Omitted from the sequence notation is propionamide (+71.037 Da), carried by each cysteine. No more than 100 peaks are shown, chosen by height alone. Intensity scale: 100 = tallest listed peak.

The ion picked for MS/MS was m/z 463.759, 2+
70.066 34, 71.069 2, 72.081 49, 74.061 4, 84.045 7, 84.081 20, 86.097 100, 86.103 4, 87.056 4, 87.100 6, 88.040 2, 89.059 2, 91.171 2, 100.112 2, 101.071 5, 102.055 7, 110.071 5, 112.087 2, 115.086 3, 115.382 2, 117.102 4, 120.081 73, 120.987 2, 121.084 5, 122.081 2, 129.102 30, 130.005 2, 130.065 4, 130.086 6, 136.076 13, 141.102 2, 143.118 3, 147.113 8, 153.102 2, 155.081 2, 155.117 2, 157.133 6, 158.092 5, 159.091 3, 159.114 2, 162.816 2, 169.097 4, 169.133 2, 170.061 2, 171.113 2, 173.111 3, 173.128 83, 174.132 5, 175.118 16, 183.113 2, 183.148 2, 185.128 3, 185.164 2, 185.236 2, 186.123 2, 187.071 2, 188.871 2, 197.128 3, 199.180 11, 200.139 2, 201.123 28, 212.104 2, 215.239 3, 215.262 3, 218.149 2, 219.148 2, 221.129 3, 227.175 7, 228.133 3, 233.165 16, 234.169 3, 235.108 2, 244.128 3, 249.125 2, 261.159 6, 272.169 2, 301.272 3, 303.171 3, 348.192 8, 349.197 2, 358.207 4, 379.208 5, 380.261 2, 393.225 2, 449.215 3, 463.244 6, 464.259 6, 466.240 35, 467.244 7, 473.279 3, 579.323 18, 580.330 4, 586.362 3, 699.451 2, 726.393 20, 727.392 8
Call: SLFLSGFR
How sure: secure, 98%
Competing matches: none close
Modifications: none | Molecular formula: C44H67N11O11 | Matched intensity: 56% | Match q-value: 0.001 | Neutral mass: 925.503 Da | Order taken from the database: S1-L2, G6-F7
Assigned peaks:
immonium L/I 86.10
immonium L/I iso1 87.10
immonium R-NH3 112.09
immonium F 120.08
immonium F iso1 121.08
y1-NH3 158.09
a2 173.13
a2 iso1 174.13
y1 175.12
b2-H2O 183.11
b2 201.12
int. LF-CO 233.17
int. LF-CO iso1 234.17
int. LF 261.16
b3 348.19
b3 iso1 349.20
y3 379.21
y4-NH3 449.22
y4 466.24
y4 iso1 467.24
y5 579.32
y5 iso1 580.33
y6 726.39
y6 iso1 727.39

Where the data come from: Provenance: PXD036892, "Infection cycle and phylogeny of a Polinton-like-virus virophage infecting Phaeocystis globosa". Recorded for this sample: method: Q Exactive HF. The sample was digested using trypsin. Tandem mass spectra were obtained by HCD.